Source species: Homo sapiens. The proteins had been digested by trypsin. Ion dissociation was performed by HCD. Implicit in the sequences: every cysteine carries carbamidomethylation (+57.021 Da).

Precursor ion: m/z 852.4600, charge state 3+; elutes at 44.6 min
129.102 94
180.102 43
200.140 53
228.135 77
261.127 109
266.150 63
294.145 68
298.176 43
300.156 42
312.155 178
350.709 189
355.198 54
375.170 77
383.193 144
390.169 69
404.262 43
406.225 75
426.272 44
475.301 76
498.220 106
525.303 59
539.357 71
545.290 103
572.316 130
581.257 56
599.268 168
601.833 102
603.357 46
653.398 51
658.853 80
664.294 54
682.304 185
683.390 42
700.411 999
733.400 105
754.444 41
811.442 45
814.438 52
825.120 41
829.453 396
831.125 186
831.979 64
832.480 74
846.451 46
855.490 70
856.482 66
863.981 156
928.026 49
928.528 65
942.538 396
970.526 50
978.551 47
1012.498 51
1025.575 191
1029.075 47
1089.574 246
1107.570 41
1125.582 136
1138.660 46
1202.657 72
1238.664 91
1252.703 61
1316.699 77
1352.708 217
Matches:
#1 QSLADTTKPSLINIMIEPQATRK (prob. 90%)
Elemental formula: C110H191N31O36S
Monoisotopic mass: 2554.3789 Da
Mass error: -8.1 ppm
Bonds covered: 6 of 22
Organism: Homo sapiens
Residues whose order the peaks leave open: Q1-M15, T21-K23
Assignments:
y1-H2O	129.102
internal IN-CO	200.140
internal IN	228.135
internal PSL	298.176
internal LAD	300.156
b3-NH3	312.155
y6++	350.709
b4-NH3	383.193
y3	404.262
y7-H2O++	406.225
internal KPSL	426.272
y4	475.301
b5-NH3	498.220
internal PSLIN	525.303
b6-NH3	599.268
y5	603.357
y6-NH3	683.390
y6	700.411
b14-NH3++	733.400
y7-H2O	811.442
y7	829.453
b16++	863.981
y8	942.538
b10-NH3	1012.498
b11-NH3	1125.582
b12-NH3	1238.664
b13-NH3	1352.708